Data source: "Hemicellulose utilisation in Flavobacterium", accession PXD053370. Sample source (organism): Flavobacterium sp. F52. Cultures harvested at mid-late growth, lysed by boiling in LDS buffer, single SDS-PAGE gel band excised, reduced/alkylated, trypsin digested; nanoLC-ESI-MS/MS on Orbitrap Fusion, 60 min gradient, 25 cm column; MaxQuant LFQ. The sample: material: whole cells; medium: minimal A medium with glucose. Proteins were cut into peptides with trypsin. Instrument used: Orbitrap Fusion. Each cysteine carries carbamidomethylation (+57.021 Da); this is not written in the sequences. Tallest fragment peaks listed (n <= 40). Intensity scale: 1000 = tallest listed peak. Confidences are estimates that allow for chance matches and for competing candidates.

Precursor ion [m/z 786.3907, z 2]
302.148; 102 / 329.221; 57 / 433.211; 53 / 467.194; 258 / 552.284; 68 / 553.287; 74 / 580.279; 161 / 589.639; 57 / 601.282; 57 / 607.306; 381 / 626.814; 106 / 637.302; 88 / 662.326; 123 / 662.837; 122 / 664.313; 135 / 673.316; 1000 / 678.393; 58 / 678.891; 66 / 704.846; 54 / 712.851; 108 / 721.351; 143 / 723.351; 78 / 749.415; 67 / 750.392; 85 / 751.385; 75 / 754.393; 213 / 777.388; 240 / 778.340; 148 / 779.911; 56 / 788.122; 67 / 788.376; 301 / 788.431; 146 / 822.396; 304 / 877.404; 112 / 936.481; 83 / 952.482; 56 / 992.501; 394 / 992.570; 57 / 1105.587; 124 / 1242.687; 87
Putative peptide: FTAM(ox)LGITNPTDFK (confidence 65%) / FTAM(ox)LGLTNPTDFK (confidence 30%)
The I/L forms fit the peaks equally well.
Peak identities, taking the likeliest candidate: 607.31 y5+ | 721.35 y6+ | 822.40 y7+ | 992.50 y9+ | 1105.59 y10+ | 626.81 y11++ | 662.33 y12++ | 712.85 y13++ | 467.19 b4+ | 580.28 b5+ | 637.30 b6+ | 302.15 b3-H2O+ | 552.28 a5+ | 754.39 prec-CH4SO++ | 777.39 prec-H2O++ | 433.21 int TAM(ox)L